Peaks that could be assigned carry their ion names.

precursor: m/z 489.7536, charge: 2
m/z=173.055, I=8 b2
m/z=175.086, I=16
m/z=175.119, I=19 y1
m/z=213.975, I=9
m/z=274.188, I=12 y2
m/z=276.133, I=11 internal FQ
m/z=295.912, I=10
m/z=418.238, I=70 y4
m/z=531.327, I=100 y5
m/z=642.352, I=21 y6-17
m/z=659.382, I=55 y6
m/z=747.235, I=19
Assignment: DGFQLGSVR
Confidence: 99%
Close rivals: nothing close
Mods: none | Elemental formula: C42H67N13O14 | Precursor error: -0.4 ppm | Share of listed intensity explained: 85% | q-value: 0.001

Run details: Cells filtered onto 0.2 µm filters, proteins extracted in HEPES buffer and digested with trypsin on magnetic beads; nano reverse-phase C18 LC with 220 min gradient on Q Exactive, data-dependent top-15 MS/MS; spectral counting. Sample details: organism: Synechococcus sp; material: cells; medium: Aquil synthetic seawater. Proteolytic enzyme: trypsin. Instrument for these spectra: Q Exactive.